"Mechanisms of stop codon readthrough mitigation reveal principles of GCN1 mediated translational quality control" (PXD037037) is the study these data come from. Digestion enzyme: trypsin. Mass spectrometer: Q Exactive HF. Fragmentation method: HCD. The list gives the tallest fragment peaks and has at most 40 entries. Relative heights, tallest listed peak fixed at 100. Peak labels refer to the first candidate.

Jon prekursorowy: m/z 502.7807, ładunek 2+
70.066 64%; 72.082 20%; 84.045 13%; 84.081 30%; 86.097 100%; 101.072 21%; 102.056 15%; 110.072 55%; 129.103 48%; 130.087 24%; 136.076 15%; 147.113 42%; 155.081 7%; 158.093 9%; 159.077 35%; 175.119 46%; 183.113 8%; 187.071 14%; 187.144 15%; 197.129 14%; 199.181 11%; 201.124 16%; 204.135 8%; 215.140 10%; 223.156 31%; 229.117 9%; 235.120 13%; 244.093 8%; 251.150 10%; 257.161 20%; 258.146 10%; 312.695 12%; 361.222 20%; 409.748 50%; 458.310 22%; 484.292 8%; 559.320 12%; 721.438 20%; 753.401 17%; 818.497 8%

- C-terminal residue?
  Lysine (K)

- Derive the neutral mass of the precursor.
  1003.547 Da, calculated as (m/z − 1.00728) × 2.

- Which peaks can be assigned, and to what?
  70.07 (imm(P)), 72.08 (imm(V)), 84.05 (imm(Q-NH3)), 84.08 (imm(K-NH3)), 86.10 (imm(L/I)), 101.07 (imm(Q)), 110.07 (imm(H)), 129.10 (y1-H2O), 130.09 (y1-NH3), 147.11 (y1), 159.08 (a2), 187.07 (b2), 235.12 (int. PH), 257.16 (y2-H2O), 258.15 (y2-NH3), 312.70 (y5 2+), 361.22 (y6 2+), 409.75 (y7 2+), 721.44 (y6), 818.50 (y7)

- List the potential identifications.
  DAPPHVLQK - very strong

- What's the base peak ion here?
  For m/z 86.097, the assignment is imm(L/I): the immonium ion of leucine or isoleucine.